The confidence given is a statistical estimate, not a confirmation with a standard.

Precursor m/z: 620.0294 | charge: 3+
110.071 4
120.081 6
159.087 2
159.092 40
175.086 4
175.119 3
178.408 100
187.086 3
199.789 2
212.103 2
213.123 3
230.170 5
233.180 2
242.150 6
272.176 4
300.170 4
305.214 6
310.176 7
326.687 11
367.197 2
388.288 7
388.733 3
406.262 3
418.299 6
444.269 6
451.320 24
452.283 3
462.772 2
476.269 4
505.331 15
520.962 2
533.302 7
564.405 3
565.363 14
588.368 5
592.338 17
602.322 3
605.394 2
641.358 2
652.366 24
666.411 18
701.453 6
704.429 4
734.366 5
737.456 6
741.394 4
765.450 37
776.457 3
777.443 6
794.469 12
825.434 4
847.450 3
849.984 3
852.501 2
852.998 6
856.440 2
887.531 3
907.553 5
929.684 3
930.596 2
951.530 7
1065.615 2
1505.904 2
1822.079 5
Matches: {"[TMTpro]-TVM[Oxidation]LWLQTNK[TMTpro]": "confident"}
Elemental formula: C72[13C]14H142N16[15N]4O22S; Precursor mass error: -0.8 ppm; Share of listed intensity explained: 48%; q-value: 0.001; Termini: one end was not made by the enzyme
What each peak is:
m/z 451.320: y1
m/z 565.363: y2
m/z 666.411: y3
m/z 794.469: y4
m/z 907.553: y5
m/z 406.262: b1
m/z 505.331: b2
m/z 652.366: b3
m/z 765.450: b4
m/z 951.530: b5
m/z 776.457: y4-H2O
m/z 777.443: y4-NH3
m/z 388.733: y4-H2O^2
m/z 588.368: b3-CH4SO
m/z 701.453: b4-CH4SO
m/z 887.531: b5-CH4SO
m/z 737.456: a4
m/z 242.150: internal LQ
m/z 272.176: internal LW-CO
m/z 300.170: internal LW
m/z 159.092: immonium W
m/z 305.214: tag ion

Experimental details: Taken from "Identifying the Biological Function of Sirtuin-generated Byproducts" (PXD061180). Source organism: Homo sapiens. Experimental condition: strain: HCT116; material: cell lysate; extract: soluble fraction after 48-58 °C heat gradient; multiplexed treatments: water control, O-acetyl-ADP-ribose, ADP-ribose, nicotinamide, NAD, AMP (1 mM each). Protease for the digest: trypsin. The instrument was Orbitrap Fusion Lumos, and the fragmentation method was HCD.